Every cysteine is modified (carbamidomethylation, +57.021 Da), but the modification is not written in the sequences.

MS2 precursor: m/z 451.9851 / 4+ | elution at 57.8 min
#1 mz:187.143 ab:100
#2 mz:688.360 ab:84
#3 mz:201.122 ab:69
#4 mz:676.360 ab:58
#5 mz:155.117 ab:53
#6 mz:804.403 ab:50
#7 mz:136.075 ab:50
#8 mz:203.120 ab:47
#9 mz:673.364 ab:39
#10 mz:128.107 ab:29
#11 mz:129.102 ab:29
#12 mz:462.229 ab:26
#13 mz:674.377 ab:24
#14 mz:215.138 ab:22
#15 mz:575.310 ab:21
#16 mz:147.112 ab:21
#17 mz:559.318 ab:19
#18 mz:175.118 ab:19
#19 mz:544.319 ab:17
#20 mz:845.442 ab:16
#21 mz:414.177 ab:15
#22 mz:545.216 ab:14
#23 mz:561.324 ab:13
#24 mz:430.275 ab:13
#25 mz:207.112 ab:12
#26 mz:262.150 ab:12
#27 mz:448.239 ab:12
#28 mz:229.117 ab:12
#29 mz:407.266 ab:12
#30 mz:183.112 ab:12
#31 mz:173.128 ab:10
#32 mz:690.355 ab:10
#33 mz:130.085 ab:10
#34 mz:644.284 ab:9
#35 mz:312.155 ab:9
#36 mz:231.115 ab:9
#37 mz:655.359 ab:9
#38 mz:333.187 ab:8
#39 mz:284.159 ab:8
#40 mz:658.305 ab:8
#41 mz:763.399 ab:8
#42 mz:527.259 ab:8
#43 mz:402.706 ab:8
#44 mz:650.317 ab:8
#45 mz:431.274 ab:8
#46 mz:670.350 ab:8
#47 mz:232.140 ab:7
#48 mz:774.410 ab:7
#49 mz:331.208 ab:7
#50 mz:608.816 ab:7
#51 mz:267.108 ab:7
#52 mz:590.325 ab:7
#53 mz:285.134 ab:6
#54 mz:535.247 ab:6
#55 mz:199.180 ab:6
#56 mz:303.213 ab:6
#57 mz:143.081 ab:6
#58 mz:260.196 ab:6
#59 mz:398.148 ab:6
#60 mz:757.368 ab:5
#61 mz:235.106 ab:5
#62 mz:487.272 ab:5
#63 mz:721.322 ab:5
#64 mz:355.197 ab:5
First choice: (ac)-LQAAYAGDKADDIQKR
ID confidence: 40%
Peak labels:
ion	m/z
immonium Y	136.075
a1	128.107
y1	175.118
y7	845.442
y12^2	690.355
b2	284.159
y3	431.274
y6	774.410
y11^2	608.816
y2	303.213
y8^2	487.272
b3	355.197

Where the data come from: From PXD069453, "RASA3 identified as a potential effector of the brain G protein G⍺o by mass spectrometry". Sample species: Mus musculus. The sample: material: whole brain lysate immunoprecipitate; treatment: anti-Gαo IP, GDP; dose: 100 µM nucleotide; extract: gel plug in-gel tryptic digest. Peptides were generated by digestion with trypsin. Acquired on Q Exactive Plus.